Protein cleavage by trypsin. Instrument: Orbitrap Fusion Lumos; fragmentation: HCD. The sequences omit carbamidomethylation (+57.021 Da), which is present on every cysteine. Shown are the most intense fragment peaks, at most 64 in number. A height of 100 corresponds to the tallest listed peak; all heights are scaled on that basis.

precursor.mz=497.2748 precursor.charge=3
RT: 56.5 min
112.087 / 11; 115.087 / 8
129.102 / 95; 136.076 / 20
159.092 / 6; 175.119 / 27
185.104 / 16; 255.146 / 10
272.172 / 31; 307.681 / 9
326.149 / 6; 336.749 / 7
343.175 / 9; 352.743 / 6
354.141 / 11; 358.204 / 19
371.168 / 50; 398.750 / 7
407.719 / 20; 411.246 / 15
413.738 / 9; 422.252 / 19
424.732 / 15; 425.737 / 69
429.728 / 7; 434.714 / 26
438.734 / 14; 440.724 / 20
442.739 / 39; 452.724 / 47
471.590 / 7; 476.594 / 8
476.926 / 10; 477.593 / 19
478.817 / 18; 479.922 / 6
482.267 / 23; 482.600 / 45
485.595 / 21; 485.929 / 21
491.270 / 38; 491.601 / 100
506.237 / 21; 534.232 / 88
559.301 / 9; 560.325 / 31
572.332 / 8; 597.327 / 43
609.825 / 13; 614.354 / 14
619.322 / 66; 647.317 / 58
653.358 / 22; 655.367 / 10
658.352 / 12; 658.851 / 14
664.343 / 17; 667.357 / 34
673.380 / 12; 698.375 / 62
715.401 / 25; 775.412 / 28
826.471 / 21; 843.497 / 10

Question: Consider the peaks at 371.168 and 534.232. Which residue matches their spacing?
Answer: A gap of 163.064 fits tyrosine (Y), residue mass 163.063.

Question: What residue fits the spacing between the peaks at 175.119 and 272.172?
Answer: Observed difference: 97.053. Matching residue: proline (P). Residue mass: 97.053.

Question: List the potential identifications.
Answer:
1) [Formyl]-RGEYIKTWRPR - 85%
2) other - 15%

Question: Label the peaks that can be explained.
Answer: 112.087 immonium R-NH3, 136.076 immonium Y, 159.092 immonium W, 175.119 y1, 185.104 b1, 255.146 y2-NH3, 272.172 y2, 307.681 y4²⁺, 343.175 a3, 354.141 b3-NH3, 358.204 y5²⁺, 371.168 b3, 411.246 y3-NH3, 413.738 y6-NH3²⁺, 422.252 y6²⁺, 429.728 b7-H2O²⁺, 438.734 b7²⁺, 491.270 parent-H2O³⁺, 491.601 parent-NH3³⁺, 506.237 a4, 534.232 b4, 560.325 y8²⁺, 572.332 internal KTWR, 597.327 y4-NH3, 609.825 b9²⁺, 614.354 y4, 619.322 a5, 647.317 b5, 653.358 y10²⁺, 658.352 b10²⁺, 658.851 b10²⁺ M+1, 698.375 y5-NH3, 715.401 y5, 775.412 b6, 826.471 y6-NH3, 843.497 y6

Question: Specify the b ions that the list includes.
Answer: b1, b3, b4, b5, b6, b7, b9 and b10.